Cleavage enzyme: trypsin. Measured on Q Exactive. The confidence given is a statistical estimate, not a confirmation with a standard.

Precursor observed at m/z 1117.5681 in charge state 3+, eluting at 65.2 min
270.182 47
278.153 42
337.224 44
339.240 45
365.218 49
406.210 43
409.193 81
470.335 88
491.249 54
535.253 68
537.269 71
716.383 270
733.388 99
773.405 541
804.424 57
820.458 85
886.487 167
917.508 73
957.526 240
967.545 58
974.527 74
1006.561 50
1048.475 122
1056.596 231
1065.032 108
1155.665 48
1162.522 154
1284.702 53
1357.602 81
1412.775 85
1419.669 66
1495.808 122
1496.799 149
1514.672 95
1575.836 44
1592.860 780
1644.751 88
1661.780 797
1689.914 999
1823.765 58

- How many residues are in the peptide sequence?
  Residue count: 30.

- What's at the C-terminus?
  That is lysine (K).

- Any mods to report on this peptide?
  Yes. To be listed: carbamidomethylation on C11.

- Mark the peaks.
  278.15: y2; 409.19: y3; 716.38: y6; 773.41: y7; 886.49: y8; 957.53: y9; 1056.60: y10; 1155.67: y11; 1284.70: y12; 1495.81: y14; 1592.86: y15; 1689.91: y16; 270.18: b3; 967.55: b9; 1419.67: b12; 1661.78: b14; 1575.84: y15-17; 1644.75: b14-17; 339.24: int. PLK; 365.22: int. IGPP; 406.21: int. NPPP; 535.25: int. PPPNE; 537.27: int. PPNEV; 1496.80: y14 isotope

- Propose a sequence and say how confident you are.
  GLVTEPLKEYC[Carbamidomethyl]EQNPPPNEVVAIGPPIMMK
Estimated probability: 0.99
Other possibilities: none

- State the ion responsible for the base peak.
  Ion: y16. m/z: 1689.914. Corresponds to the last 16 residues (PPPNEVVAIGPPIMMK), charge 1+.

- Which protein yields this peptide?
  Sulfide dehydrogenase subunit beta (sudB, A0A0B7GTU7, Treponema phagedenis), residues 166 to 195.